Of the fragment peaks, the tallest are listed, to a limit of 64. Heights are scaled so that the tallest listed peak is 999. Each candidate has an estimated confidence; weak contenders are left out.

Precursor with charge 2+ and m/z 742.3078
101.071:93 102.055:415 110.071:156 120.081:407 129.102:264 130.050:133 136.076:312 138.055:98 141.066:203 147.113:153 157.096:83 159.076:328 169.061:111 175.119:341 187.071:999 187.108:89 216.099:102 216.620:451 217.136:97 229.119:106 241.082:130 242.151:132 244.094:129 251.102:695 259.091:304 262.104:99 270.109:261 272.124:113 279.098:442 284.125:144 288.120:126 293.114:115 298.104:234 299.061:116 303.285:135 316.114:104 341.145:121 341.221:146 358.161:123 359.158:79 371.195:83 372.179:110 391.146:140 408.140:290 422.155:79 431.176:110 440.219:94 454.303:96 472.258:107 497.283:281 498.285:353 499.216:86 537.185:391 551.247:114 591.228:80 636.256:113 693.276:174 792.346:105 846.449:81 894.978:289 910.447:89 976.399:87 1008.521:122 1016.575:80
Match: DYEEVGVDSVEGEG [99%]
Elemental formula: C61H90N14O29; Error: +0.8 ppm; Explained intensity: 43%; Observed mass: 1482.601 Da; Order not fixed by the main ion series: D1-Y2, D8-V10, G12-G14
Fragment annotation: y(3) (262.104); y(4) (391.146); b(2) (279.098); b(3) (408.140); b(4) (537.185); b(5) (636.256); b(6) (693.276); b(7) (792.346); y(2)-H2O (187.071); y(3)-H2O (244.094); b(9)-H2O (976.399); a(2) (251.102); internal GVD (272.124); internal EGE-H2O (298.104); internal EGE (316.114); internal EEV (358.161); internal GVDS (359.158); internal VGVD (371.195); internal YEE (422.155); internal DSVE (431.176); Imm-E (102.055); Imm-Y (136.076)

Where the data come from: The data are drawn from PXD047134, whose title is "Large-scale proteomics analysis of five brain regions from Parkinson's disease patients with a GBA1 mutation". The sample material stems from Homo sapiens. Experimental condition: material: brain tissue; clinical group: control. The peptides result from digestion with trypsin. Acquired on Q Exactive HF with HCD.